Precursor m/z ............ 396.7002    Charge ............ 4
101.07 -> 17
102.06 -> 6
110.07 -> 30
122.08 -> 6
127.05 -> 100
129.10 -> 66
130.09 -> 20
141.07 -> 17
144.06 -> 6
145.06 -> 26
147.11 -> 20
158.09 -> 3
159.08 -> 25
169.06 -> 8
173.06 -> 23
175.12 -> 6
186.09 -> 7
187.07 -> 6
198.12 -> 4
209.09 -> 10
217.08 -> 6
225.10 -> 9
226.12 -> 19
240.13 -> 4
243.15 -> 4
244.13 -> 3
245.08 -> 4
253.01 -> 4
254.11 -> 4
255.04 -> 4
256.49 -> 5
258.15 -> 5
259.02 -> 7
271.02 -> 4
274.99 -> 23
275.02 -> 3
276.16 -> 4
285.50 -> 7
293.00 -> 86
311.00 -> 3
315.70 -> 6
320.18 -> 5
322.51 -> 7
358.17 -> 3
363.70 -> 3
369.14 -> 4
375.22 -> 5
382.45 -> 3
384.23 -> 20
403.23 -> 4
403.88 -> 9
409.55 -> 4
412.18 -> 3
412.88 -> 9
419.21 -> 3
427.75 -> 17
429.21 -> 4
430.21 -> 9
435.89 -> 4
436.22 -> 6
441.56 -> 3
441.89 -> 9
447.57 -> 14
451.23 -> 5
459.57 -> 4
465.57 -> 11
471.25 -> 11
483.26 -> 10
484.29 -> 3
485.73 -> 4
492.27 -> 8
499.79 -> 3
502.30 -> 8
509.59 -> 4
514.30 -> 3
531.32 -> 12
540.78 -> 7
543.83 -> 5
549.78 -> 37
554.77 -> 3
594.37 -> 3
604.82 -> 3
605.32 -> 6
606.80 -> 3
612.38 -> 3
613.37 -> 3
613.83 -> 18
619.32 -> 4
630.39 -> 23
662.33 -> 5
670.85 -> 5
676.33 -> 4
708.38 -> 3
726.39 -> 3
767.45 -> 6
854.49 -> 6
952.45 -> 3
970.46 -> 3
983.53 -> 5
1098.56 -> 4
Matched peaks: 147.11 -> y1, 276.16 -> y2, 375.22 -> y3, 531.32 -> y4, 630.39 -> y5, 315.70 -> y5++, 767.45 -> y6, 384.23 -> y6++, 256.49 -> y6+++, 854.49 -> y7, 427.75 -> y7++, 285.50 -> y7+++, 983.53 -> y8, 492.27 -> y8++, 1098.56 -> y9, 549.78 -> y9++, 613.83 -> y10++, 409.55 -> y10+++, 670.85 -> y11++, 447.57 -> y11+++, 471.25 -> y12+++, 509.59 -> y13+++, 382.45 -> y13++++, 173.06 -> b2, 129.10 -> y1-H2O, 130.09 -> y1-NH3, 258.15 -> y2-H2O, 514.30 -> y4-NH3, 612.38 -> y5-H2O, 613.37 -> y5-NH3, 483.26 -> y8-H2O++, 540.78 -> y9-H2O++, 604.82 -> y10-H2O++, 605.32 -> y10-NH3++, 662.33 -> y11-NH3++, 145.06 -> a2, 358.17 -> internal NKD, 429.21 -> internal DANK, 484.29 -> internal VRVE, 102.06 -> imm. E, 110.07 -> imm. H
Peptide: GDANKDESHVRVEK (99%)
Modifications: none; Order taken from the database: none

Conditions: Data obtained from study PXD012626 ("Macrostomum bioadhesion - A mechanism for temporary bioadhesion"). The sample comes from Macrostomum lignano. The enzyme used for digestion was trypsin. Data were collected with HCD fragmentation on Q Exactive.